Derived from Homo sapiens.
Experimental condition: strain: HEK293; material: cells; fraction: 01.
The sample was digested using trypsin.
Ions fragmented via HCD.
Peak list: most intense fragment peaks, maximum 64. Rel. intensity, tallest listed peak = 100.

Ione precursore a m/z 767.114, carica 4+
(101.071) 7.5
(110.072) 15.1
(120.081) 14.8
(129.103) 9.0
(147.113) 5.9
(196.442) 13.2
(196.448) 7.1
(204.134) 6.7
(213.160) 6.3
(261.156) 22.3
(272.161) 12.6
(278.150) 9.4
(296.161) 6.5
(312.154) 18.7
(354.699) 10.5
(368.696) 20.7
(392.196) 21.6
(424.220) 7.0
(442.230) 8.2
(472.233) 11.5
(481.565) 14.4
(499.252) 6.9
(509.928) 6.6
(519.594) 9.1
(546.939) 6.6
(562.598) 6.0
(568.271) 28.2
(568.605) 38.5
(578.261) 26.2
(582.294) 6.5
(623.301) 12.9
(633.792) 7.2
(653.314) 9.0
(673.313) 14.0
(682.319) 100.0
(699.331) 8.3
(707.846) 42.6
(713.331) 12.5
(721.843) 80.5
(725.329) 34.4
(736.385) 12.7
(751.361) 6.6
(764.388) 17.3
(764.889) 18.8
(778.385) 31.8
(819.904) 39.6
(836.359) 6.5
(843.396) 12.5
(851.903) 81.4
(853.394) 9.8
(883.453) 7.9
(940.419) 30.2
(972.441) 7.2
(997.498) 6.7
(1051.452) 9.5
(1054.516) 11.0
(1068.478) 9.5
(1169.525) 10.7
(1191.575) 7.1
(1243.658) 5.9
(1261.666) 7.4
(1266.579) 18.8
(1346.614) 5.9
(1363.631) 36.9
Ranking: {"HRSNQLFNGHGGHIM[+15.9949]PPTQSQFGEMGGK": 0.99}
Elemental formula: C130H197N43O40S2 | Monoisotopic mass: 3064.4144 Da | Explained intensity: 78% | Protein match: Eukaryotic translation initiation factor 4 gamma 2 (EIF4G2, P78344) | Taxon: Homo sapiens | Measured neutral mass: 3064.427 Da
Ions assigned:
* 682.32 = y13^2+
* 851.90 = b15^2+
* 721.84 = b13^2+
* 568.61 = b15^3+ isotope
* 1363.63 = y13
* 725.33 = y7
* 778.39 = b14^2+
* 940.42 = y9
* 568.27 = b15^3+
* 578.26 = y6
* 261.16 = y3
* 392.20 = y4
* 368.70 = b6^2+
* 1266.58 = y12
* 312.15 = b5^2+
* 110.07 = imm H
* 120.08 = imm F
* 481.57 = b13^3+
* 673.31 = y13-18^2+
* 623.30 = b5
* 736.39 = b6
* 843.40 = b15-17^2+
* 713.33 = b13-17^2+
* 1054.52 = b9
* 1169.53 = y11
* 853.39 = y8
* 1051.45 = y10-17
* 1068.48 = y10
* 278.15 = PPT-18 internal
* 653.31 = b12^2+
* 129.10 = y1-18
* 442.23 = b7^2+
* 883.45 = b7
* 101.07 = imm Q
* 633.79 = y12^2+
* 1191.58 = b10
* 424.22 = PPTQ internal
* 499.25 = b8^2+
* 204.13 = y2
* 997.50 = b8
* 836.36 = y8-17
* 296.16 = PPT internal
* 147.11 = y1
* 1346.61 = y13-17